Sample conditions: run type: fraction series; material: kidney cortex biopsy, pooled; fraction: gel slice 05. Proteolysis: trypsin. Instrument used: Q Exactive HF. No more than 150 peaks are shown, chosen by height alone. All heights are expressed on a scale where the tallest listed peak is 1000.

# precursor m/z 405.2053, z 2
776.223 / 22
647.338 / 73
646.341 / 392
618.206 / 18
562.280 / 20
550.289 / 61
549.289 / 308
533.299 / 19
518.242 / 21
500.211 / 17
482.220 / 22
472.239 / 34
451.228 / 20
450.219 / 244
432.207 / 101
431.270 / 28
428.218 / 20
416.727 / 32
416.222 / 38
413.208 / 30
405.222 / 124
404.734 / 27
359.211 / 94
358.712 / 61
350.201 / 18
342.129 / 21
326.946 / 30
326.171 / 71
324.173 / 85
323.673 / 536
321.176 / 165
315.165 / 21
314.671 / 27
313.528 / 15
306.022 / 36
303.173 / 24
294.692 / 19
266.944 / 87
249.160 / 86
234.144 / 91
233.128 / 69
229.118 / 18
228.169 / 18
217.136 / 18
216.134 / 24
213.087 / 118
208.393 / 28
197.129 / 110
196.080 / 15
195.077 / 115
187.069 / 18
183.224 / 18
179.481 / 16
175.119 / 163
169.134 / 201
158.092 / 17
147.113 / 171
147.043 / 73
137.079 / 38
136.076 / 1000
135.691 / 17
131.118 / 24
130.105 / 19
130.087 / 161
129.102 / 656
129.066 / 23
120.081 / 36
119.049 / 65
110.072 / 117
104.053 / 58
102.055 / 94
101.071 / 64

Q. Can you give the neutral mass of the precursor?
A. 808.396 Da; that is (m/z − 1.00728) times 2.

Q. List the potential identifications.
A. {"YPVESSK": "very high"}

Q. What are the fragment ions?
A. 102.055 [immonium E], 129.102 [y1-H2O], 130.087 [y1-NH3], 130.105 [y1-H2O+i], 136.076 [immonium Y], 137.079 [immonium Y+i], 147.113 [y1], 169.134 [PV-CO internal], 197.129 [PV internal], 216.134 [y2-H2O], 229.118 [VE internal], 233.128 [a2], 234.144 [y2], 314.671 [y6-H2O²⁺], 321.176 [y3], 323.673 [y6²⁺], 324.173 [y6²⁺+i], 326.171 [PVE internal], 432.207 [y4-H2O], 450.219 [y4], 549.289 [y5], 550.289 [y5+i], 646.341 [y6]

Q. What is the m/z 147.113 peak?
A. m/z 147.113: y1, the last residue (K), charge 1+.